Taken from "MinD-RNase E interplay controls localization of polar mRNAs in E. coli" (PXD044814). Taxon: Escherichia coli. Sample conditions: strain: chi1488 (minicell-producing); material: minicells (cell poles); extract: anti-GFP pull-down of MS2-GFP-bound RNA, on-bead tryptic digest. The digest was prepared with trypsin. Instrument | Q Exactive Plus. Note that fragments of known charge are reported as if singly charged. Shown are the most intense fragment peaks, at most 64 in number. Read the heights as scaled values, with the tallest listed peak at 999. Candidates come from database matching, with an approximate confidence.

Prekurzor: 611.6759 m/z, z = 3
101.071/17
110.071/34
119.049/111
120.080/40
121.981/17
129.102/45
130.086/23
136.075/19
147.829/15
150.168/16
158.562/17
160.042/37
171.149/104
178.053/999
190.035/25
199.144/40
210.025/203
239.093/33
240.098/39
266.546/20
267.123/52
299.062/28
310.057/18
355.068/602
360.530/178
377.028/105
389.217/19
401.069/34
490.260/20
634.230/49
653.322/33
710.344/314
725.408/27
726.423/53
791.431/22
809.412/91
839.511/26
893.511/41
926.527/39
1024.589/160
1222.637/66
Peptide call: IKADVPTVSLVGYTNAGK, 0.90
Modified residues: none
Calculated monoisotopic mass: 1832.0044 Da
Explained intensity: 16%
Cleavages seen: 5 of 17
Protein's organism: Escherichia coli
Order taken from the database: I1-L10, N15-K18
Explained peaks: 129.10: y1-H2O; 130.09: y1-NH3; 136.08: Imm-Y; 389.22: y4; 490.26: y5; 653.32: y6; 710.34: y7; 809.41: y8; 893.51: b9-H2O